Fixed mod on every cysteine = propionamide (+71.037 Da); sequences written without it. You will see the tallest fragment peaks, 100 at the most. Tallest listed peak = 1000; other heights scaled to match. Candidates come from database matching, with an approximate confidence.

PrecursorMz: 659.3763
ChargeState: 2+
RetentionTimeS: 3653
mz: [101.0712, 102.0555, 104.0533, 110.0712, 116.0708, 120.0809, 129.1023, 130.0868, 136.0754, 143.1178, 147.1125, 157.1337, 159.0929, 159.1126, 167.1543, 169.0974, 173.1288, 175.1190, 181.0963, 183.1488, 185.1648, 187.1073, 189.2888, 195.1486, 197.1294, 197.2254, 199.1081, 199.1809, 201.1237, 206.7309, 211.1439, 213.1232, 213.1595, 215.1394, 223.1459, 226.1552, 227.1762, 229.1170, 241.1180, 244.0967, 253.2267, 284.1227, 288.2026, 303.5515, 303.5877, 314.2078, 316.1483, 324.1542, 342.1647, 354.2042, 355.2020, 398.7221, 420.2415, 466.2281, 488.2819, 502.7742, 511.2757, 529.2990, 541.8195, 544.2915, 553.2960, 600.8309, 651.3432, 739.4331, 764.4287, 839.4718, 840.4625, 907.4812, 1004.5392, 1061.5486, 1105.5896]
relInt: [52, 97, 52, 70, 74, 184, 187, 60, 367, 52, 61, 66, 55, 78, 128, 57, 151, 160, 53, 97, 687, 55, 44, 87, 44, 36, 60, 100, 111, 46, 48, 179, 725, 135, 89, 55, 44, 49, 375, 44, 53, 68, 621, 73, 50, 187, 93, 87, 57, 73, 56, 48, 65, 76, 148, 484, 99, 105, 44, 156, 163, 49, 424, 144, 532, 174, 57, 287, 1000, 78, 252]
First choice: VLTPE[Methyl]LYAELR
Match confidence: 90%
Formula: C61H100N14O18
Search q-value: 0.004
Protein match: Creatine kinase B-type (CKB, Q5EA61)
Residues: 33-43
Taxon: Bos taurus
Fragment assignments:
m/z 175.1190: y1
m/z 288.2026: y2
m/z 488.2819: y4
m/z 651.3432: y5
m/z 764.4287: y6
m/z 907.4812: y7
m/z 1004.5392: y8
m/z 502.7742: y8^2
m/z 1105.5896: y9
m/z 553.2960: y9^2
m/z 213.1595: b2
m/z 314.2078: b3
m/z 544.2915: y9-18^2
m/z 600.8309: y10-18^2
m/z 195.1486: b2-18
m/z 185.1648: a2
m/z 181.0963: internal-TP-18
m/z 197.1294: internal-LT-18
m/z 199.1081: internal-TP
m/z 213.1232: internal-PE[Methyl]-28
m/z 215.1394: internal-LT
m/z 241.1180: internal-PE[Methyl]
m/z 324.1542: internal-TPE[Methyl]-18
m/z 342.1647: internal-TPE[Methyl]
m/z 354.2042: internal-PE[Methyl]L
m/z 102.0555: imm. E
m/z 136.0754: imm. Y

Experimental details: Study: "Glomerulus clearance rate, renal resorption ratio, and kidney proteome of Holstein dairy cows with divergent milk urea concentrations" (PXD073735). The sample under study is from Bos taurus. Recorded for this sample: strain: German Holstein; material: kidney cortex and medulla; medium: total mixed ration, 15% crude protein. The protease here was trypsin. Instrument of acquisition: Q Exactive HF.